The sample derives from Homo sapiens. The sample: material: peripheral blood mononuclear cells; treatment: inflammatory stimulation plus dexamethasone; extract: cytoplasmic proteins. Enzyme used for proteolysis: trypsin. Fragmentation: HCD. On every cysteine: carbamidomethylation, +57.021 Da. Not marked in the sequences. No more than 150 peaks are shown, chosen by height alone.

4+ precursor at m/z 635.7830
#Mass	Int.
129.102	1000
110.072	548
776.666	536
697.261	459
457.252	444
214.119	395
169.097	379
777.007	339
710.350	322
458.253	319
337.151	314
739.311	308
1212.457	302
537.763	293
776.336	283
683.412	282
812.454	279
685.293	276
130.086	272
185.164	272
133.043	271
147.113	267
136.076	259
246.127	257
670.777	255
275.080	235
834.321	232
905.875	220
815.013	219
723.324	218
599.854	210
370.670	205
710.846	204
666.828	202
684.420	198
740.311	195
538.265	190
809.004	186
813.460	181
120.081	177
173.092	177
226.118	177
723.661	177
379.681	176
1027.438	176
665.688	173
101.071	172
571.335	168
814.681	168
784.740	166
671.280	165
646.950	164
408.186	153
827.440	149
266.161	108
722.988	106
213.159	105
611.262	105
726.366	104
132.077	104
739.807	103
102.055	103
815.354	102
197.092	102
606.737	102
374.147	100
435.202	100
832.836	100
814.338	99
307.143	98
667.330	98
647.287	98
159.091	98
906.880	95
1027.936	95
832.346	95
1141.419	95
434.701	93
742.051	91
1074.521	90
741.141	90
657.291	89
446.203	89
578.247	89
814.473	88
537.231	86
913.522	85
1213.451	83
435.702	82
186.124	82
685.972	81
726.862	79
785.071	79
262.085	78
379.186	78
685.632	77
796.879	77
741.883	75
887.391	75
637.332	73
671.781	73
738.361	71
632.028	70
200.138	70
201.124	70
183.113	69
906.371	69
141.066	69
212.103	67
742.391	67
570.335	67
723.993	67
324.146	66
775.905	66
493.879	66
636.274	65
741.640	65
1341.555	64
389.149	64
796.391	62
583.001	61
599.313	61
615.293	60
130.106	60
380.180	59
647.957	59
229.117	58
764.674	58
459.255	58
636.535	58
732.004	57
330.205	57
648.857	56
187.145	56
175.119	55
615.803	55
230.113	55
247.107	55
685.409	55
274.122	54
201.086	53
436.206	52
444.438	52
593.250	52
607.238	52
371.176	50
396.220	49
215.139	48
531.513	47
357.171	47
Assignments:
ion	m/z
y1 +K	147.113
y2 +C	307.143
y3 +T	408.186
y4 +E	537.231
y5 +C	697.261
y6 +H	834.321
y8 +CF	1141.419
y9 +A	1212.457
y9^2+	606.737
y10^2+ +K	670.777
y11^2+ +H	739.311
y12^2+ +W	832.346
y13^2+ +F	905.875
y14^3+ +K	646.950
y15^2+ +D	1027.438
y15^3+	685.293
y16^3+ +L	722.988
y17^3+ +C	776.336
y18^3+ +N	814.338
b2 +VN	214.119
b3 +C	374.147
b14^3+	615.293
y1-H2O	129.102
y1-NH3	130.086
b2-NH3	197.092
b6-NH3^2+	357.171
a2	186.124
internal CLD	389.149
Imm-E	102.055
Imm-H	110.072
Imm-F	120.081
Imm-C(cam)	133.043
Imm-W	159.091
y1-H2O iso1	130.106
y9^2+ iso1	607.238
y14^3+ iso1	647.287
y10^2+ iso1	671.280
y10^2+ iso2	671.781
y15^3+ iso1	685.632
y15^3+ iso2	685.972
y16^3+ iso1	723.324
y16^3+ iso2	723.661
y16^3+ iso3	723.993
y11^2+ iso1	739.807
y17^3+ iso1	776.666
y17^3+ iso2	777.007
y13^2+ iso1	906.371
y13^2+ iso2	906.880
y15^2+ iso1	1027.936
y9 iso1	1213.451
Shortlist:
- VNCLDKFWHKACFHCETCK	0.99
PTMs: only the fixed ones
Intensity explained: 44%
Bond coverage: 17 of 18
Protein: LIM and SH3 domain protein 1 (LASP1, Q14847)
Residues: 18-36
Species: Homo sapiens